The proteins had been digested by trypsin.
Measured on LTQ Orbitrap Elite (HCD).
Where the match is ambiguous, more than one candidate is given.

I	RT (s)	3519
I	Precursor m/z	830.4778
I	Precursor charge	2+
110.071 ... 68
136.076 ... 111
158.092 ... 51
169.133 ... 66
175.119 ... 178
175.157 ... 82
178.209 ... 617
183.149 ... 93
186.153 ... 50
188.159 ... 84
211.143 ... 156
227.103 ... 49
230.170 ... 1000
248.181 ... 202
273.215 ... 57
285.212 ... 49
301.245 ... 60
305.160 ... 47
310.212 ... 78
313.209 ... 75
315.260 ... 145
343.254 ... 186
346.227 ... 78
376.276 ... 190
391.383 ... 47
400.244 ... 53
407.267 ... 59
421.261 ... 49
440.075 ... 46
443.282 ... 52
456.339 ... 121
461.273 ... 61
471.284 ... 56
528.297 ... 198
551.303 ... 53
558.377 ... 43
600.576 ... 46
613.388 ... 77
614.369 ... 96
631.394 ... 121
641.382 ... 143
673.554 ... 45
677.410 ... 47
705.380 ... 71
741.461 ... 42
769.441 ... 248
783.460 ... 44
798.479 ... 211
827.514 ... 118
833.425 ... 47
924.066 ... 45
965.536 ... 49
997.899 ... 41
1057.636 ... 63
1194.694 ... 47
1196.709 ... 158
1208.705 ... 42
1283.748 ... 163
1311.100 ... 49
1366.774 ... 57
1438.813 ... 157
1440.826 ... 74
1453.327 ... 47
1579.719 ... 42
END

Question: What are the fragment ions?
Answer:
y1+ +R 175.119
y5+ 631.394
y7+ +PV 827.514
y11+ 1196.709
y12+ +S 1283.748
b5+ 705.380
y1-NH3+ 158.092
y2-NH3+ 305.160
y5-NH3+ 614.369
b4-CH4SO+ 528.297
b5-CH4SO+ 641.382
b6-CH4SO+ 769.441
p-CH4SO++ 798.479
cleaved tag 230.170

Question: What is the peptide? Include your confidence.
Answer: {"(+229.16)-M(+15.99)SAGLQPVPIVFR": 0.99}

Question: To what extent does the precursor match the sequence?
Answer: The mass error is +1.8 ppm, as the calculated m/z is 830.4763.

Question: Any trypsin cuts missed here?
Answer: There are none.